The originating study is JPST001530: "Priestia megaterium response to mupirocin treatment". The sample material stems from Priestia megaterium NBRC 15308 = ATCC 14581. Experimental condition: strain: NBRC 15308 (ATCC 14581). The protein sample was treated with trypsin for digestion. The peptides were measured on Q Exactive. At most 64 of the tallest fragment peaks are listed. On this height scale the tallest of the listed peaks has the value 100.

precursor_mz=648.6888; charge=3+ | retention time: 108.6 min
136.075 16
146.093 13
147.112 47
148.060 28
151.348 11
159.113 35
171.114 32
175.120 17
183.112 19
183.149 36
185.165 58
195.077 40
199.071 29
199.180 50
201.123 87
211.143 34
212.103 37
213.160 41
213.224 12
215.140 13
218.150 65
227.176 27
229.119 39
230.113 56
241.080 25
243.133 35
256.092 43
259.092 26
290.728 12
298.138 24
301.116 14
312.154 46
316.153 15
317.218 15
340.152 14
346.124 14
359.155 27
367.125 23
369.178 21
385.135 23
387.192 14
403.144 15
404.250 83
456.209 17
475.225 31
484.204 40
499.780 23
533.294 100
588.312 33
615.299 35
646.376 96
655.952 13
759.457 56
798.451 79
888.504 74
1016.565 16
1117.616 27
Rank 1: GSEEVILVTQELIESVAK
Match probability: 99%
Modified residues: none
Formula: C85H146N20O31
Mass error: -0.9 ppm
Bond coverage: 12 of 17
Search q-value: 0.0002
Source protein: Glucose-1-phosphate adenylyltransferase (glgC, A0A0B6AX99)
Position in protein: 364-381
Taxon: Priestia megaterium
Ions assigned:
147.112 y1
218.150 y2
317.218 y3
159.113 y3++
404.250 y4
533.294 y5
646.376 y6
759.457 y7
888.504 y8
1016.565 y9
1117.616 y10
403.144 b4
615.299 b6
201.123 y2-NH3
499.780 y9-H2O++
256.092 b3-H2O
385.135 b4-H2O
484.204 b5-H2O
171.114 int VA
185.165 int VI-CO
199.180 int IL-CO
212.103 int TQ-H2O
213.160 int VI
215.140 int EL-CO
227.176 int IL
229.119 int EV
230.113 int TQ
241.080 int EE-H2O
243.133 int EL
259.092 int EE
298.138 int ESV-H2O
316.153 int ESV
346.124 int SEE
359.155 int TQE